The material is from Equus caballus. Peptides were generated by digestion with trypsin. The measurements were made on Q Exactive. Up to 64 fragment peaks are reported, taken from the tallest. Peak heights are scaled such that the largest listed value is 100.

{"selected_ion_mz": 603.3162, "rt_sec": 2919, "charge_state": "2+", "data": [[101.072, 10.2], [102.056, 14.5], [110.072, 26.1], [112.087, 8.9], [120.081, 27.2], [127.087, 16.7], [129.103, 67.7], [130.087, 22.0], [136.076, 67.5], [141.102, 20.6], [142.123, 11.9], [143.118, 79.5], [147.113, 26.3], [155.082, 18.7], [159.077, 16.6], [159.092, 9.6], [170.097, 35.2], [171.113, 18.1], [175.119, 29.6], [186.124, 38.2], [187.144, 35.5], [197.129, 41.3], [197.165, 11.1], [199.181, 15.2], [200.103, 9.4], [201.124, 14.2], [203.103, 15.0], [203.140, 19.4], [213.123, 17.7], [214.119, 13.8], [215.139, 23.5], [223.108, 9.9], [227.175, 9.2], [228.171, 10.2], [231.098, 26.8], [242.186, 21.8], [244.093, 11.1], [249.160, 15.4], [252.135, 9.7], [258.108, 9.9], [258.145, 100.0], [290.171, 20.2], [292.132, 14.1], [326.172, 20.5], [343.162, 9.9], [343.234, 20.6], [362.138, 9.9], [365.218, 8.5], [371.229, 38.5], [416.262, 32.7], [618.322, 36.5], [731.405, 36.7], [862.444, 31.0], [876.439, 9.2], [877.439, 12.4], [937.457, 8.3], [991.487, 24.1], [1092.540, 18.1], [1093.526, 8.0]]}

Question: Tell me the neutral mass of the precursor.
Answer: 1204.618 Da. Working: subtract the proton mass 1.00728 from the m/z, then multiply by 2.

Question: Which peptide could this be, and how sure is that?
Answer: {"ITEMLSDLQR": "firm, 99%"}

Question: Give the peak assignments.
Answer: {"y1": 175.119, "y3": 416.262, "y5": 618.322, "y6": 731.405, "y7": 862.444, "y8": 991.487, "y9": 1092.540, "b2": 215.139, "b2-H2O": 197.129, "b3-H2O": 326.172, "a2": 187.144, "int(TEM)": 362.138, "immonium Q": 101.072, "immonium E": 102.056, "immonium R-NH3": 112.087}

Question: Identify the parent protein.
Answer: Apolipoprotein B (APOB, A0A3Q2HRX3), residues 4290 to 4299.